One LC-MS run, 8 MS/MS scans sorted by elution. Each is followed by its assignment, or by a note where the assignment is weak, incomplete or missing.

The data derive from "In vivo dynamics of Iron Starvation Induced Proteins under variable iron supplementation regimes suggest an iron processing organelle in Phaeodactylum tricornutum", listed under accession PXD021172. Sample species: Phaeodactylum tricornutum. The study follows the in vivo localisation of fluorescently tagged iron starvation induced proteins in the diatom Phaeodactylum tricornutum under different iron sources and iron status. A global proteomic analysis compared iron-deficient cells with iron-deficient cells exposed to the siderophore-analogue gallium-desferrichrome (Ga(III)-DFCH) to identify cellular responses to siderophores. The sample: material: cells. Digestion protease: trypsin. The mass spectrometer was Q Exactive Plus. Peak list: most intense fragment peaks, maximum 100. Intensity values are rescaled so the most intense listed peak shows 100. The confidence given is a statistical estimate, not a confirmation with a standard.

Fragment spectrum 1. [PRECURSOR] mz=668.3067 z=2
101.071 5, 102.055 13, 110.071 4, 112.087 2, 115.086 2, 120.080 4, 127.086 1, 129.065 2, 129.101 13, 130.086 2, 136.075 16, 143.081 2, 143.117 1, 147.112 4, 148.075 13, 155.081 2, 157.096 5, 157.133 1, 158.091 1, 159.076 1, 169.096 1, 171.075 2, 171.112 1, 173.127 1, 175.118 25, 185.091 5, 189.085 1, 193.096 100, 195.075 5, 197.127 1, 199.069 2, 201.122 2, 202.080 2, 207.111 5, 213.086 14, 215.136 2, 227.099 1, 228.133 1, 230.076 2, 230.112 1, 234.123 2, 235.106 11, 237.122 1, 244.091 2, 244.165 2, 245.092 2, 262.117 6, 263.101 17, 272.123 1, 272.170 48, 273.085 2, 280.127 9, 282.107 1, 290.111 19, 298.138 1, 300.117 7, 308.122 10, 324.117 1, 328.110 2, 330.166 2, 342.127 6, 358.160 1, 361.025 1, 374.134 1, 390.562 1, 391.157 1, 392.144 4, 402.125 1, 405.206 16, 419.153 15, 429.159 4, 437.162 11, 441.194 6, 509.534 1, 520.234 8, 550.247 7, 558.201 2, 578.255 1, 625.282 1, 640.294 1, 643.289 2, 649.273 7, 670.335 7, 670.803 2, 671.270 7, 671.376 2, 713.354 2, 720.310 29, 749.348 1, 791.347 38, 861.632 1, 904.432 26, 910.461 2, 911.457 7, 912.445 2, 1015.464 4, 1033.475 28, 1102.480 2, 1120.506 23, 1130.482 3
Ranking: none found

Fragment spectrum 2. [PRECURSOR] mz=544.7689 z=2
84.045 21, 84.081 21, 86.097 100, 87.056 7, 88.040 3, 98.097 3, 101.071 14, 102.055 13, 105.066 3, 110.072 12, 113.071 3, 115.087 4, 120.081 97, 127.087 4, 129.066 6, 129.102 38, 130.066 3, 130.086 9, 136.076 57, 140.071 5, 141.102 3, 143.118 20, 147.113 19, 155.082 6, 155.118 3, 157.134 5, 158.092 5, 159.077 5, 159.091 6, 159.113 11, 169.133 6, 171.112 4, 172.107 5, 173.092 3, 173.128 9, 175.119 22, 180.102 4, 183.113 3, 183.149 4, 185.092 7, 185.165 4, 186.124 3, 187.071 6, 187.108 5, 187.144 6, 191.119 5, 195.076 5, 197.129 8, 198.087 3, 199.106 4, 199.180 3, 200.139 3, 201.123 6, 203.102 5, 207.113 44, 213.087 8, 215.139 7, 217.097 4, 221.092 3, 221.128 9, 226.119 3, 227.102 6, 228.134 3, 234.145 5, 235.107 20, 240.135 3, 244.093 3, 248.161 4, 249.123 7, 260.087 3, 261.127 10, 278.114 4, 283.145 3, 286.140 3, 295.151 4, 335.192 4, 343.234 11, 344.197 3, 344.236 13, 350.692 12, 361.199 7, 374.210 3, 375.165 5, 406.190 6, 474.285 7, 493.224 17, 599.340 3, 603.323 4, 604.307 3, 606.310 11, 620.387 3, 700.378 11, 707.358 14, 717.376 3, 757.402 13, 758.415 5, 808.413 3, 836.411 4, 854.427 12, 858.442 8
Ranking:
1. ETTGPEIWR (90%)
Intensity explained: 25%
Labelled peaks: E-H2O immonium (84.045); L/I immonium (86.097); a1 (102.055); y1-NH3 (158.092); W immonium (159.091); y1 (175.119); a2 (203.102); b2-H2O (213.087); y5²⁺ (350.692); y2 (361.199); y3 (474.285); y4 (603.323); y5 (700.378); y6 (757.402); y7 (858.442)

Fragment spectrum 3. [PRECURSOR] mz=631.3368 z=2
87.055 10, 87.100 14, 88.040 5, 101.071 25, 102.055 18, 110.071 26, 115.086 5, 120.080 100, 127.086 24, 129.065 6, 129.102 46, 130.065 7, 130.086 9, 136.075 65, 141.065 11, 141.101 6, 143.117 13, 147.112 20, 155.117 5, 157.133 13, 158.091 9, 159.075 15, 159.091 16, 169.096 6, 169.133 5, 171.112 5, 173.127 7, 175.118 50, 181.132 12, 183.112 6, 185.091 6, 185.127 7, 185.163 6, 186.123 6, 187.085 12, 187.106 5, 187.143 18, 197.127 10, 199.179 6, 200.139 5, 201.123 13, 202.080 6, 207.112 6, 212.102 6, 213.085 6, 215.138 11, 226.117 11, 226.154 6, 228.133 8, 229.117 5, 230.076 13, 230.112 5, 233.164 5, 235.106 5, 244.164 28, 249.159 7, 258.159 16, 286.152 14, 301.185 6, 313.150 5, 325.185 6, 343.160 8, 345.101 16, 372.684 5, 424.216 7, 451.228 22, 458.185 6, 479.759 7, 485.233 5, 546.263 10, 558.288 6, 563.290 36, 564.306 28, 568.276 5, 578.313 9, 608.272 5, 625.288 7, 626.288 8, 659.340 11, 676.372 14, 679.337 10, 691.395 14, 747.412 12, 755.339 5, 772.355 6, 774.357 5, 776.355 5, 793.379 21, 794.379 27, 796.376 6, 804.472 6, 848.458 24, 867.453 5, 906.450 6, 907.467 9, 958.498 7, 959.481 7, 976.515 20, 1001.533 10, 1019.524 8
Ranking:
1. VWQTAIPQYR (95%)
Intensity explained: 28%
Labelled peaks: Q immonium (101.071); Y immonium (136.075); y1-NH3 (158.091); W immonium (159.091); y1 (175.118); a2 (258.159); b2 (286.152); y8-H2O²⁺ (479.759); y4-NH3 (546.263); y4 (563.290); y5-NH3 (659.340); y5 (676.372); y6 (747.412); y7 (848.458); b8-NH3 (907.467); y8-H2O (958.498); y8-NH3 (959.481); y8 (976.515)

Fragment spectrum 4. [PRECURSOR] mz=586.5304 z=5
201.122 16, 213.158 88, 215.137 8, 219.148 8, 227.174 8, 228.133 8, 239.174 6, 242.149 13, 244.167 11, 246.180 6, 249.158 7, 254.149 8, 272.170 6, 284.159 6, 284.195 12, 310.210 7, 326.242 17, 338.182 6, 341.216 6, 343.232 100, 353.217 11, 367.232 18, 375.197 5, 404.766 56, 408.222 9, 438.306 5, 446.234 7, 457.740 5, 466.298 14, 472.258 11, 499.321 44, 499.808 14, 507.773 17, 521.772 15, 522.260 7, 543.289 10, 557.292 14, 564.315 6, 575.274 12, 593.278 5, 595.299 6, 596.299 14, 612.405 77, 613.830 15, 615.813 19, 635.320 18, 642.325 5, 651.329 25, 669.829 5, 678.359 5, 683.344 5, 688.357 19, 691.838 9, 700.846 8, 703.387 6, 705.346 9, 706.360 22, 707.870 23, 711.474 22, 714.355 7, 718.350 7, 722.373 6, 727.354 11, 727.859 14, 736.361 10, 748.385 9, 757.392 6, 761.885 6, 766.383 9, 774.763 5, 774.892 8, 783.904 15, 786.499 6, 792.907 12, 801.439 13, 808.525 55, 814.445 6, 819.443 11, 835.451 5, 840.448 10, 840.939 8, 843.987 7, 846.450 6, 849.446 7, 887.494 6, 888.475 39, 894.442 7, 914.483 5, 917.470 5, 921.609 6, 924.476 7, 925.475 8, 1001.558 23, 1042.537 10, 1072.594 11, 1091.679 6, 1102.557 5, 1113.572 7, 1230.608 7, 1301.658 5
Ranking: no confident match

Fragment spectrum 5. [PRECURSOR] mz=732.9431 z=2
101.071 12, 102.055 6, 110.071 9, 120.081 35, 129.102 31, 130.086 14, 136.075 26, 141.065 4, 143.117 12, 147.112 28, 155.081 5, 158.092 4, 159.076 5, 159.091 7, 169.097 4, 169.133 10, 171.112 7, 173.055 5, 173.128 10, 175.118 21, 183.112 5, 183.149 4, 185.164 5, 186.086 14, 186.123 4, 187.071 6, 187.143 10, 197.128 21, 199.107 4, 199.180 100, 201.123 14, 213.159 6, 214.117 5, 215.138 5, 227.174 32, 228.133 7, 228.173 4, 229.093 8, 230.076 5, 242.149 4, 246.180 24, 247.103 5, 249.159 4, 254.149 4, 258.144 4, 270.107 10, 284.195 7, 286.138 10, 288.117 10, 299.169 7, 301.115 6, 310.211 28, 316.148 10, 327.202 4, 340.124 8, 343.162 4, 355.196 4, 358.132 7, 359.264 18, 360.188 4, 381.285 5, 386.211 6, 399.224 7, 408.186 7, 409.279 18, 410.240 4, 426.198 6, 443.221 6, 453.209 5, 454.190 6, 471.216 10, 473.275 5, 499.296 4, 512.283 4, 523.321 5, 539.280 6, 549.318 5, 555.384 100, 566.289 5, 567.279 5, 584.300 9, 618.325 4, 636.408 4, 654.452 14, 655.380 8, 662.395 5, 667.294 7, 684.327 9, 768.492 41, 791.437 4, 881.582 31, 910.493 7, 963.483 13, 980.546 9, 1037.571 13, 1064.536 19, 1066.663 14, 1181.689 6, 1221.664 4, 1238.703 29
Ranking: no peptide assigned
Several fragments fit a peptide of similar m/z: SLDLGPDIGVLPNR [z=2] - y1 (175.118); b2 (201.123); b3 (316.148); y3 (386.211); y4 (499.296); y9 (980.546); y10 (1037.571)

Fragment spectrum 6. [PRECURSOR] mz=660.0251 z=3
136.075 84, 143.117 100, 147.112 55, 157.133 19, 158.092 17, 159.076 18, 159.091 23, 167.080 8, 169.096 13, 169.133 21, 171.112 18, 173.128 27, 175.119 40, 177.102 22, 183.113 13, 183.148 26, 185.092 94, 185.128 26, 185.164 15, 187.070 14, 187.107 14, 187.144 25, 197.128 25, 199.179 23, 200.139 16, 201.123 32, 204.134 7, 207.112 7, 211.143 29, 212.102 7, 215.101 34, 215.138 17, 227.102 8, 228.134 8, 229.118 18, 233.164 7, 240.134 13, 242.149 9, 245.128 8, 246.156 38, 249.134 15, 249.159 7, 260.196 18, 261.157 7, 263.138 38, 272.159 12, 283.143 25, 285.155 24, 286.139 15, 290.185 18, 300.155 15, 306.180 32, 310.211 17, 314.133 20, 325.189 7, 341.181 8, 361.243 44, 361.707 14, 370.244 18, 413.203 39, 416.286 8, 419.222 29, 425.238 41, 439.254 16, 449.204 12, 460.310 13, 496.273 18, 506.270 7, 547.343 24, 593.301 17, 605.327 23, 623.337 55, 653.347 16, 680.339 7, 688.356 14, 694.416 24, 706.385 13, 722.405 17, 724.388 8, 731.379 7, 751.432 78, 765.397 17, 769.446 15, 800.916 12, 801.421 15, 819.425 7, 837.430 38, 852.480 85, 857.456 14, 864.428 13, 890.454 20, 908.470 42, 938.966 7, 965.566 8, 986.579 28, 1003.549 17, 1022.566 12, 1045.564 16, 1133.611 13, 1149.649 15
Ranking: no reliable match

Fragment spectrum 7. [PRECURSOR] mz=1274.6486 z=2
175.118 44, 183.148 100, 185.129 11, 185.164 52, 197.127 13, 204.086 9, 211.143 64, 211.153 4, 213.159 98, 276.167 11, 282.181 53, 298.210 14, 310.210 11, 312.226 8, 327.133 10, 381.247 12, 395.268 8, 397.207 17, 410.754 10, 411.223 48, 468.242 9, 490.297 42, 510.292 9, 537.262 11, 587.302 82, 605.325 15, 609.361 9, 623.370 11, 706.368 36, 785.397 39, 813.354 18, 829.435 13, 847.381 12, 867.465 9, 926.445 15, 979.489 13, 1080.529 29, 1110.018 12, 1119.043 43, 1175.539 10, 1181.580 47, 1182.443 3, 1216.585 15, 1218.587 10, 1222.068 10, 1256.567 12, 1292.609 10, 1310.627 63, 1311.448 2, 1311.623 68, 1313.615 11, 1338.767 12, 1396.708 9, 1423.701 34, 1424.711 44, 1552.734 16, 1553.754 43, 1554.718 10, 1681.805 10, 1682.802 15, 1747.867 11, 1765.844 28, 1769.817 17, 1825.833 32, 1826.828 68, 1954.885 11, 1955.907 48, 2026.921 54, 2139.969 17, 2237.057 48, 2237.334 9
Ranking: not identified

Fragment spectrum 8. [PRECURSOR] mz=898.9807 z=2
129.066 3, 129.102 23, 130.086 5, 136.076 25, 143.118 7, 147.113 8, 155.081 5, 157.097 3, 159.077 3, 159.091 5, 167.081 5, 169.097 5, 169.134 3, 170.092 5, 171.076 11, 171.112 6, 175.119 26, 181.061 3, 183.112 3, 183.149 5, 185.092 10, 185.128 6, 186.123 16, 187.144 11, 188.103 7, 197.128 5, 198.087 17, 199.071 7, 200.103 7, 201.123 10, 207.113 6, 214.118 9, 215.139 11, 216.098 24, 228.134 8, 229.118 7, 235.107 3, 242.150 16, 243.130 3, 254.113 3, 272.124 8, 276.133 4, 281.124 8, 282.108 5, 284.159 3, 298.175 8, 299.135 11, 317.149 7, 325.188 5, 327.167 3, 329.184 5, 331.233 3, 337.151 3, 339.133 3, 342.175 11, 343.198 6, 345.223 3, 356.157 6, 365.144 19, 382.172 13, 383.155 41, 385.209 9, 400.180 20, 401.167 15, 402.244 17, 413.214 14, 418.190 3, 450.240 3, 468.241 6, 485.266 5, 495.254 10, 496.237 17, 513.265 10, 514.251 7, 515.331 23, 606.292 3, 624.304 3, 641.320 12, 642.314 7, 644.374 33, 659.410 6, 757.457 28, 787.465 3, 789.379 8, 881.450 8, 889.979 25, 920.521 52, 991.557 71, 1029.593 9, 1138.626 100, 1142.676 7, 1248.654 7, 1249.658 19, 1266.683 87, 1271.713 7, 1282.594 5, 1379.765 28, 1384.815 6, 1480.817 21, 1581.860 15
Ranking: no reliable match